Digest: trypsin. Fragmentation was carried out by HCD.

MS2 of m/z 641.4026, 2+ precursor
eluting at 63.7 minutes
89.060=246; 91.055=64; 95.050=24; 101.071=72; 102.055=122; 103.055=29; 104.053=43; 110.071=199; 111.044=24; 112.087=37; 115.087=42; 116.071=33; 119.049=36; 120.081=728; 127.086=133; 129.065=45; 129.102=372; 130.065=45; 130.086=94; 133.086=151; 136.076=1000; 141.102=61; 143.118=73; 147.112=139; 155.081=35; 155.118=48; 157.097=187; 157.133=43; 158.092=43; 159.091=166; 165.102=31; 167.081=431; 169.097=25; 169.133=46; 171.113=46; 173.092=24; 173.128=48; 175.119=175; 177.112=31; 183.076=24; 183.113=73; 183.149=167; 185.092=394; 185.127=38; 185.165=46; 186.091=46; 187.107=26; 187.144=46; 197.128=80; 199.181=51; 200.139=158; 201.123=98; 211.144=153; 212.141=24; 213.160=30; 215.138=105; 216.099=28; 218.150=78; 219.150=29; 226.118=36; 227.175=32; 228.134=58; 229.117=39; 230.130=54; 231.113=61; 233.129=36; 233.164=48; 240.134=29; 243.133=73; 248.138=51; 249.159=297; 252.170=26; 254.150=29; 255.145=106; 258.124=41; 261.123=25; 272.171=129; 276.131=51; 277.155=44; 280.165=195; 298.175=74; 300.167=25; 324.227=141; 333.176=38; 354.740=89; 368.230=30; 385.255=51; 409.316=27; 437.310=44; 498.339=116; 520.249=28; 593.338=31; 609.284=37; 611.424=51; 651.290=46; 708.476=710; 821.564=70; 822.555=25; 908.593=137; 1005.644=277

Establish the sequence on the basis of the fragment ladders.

At charge 2+, a precursor m/z of 641.4026 gives a neutral mass of 1280.791 Da.

Reading from the C-terminal end, the y series starts at water plus a proton (19.018):
y1 175.119: +156.101 = R
y2 272.171: +97.052 = P
y3 385.255: +113.084 = L/I
y4 498.339: +113.084 = L/I
y5 611.424: +113.085 = L/I
y6 708.476: +97.052 = P
y7 821.564: +113.088 = L/I
y8 908.593: +87.029 = S
y9 1005.644: +97.051 = P
Delta mass, final y ion to intact peptide (MH+): 276.15 = a gap consistent with L/I + Y

These steps get as far as (276.15 Da)PSLPLLLPR, leaving the gaps open. Mass does not tell L from I, so L stands for either.

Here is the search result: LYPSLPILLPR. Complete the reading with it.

Gap 276.15 -> LY (276.147)
Total: 1280.786 Da calculated, 1280.791 Da from the precursor.

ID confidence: 0.99
Peaks accounted for: 175.12 -> y1, 272.17 -> y2, 385.26 -> y3, 498.34 -> y4, 611.42 -> y5, 708.48 -> y6, 354.74 -> y6++, 821.56 -> y7, 908.59 -> y8, 1005.64 -> y9, 277.16 -> b2, 158.09 -> y1-NH3, 255.15 -> y2-NH3, 368.23 -> y3-NH3, 249.16 -> a2, 280.17 -> PSL-H2O internal, 298.18 -> PSL internal, 324.23 -> LPI internal, 437.31 -> LPIL internal, 112.09 -> R-NH3 immonium, 136.08 -> Y immonium